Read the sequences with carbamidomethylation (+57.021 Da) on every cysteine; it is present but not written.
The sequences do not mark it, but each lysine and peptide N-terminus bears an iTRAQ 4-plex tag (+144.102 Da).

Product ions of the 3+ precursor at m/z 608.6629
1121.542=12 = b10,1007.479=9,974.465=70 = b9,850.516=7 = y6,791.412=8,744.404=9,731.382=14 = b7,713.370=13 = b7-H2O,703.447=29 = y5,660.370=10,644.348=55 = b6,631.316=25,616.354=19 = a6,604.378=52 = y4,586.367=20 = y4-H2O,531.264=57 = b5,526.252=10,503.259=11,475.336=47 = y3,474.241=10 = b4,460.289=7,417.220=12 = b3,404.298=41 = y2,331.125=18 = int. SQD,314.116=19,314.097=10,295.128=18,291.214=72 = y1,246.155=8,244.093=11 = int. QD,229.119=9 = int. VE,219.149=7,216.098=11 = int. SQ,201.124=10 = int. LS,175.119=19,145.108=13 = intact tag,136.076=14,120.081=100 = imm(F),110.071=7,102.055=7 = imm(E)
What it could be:
1. GSQGGLSQDFVEALK	very strong
Mods: only the fixed ones | Chemical formula: C74[13C]6H130N20[15N]2O26 | Theoretical neutral mass: 1822.9669 Da | Error: +0.0 ppm | Bonds covered: 11 of 14 | From protein: Probable D-lactate dehydrogenase, mitochondrial (Ldhd, Q7TNG8) | Position in protein: 22-36 | Measured neutral mass: 1822.967 Da

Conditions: Sample organism: Mus musculus. Enzyme: trypsin. Mass spectrometer used: Q Exactive.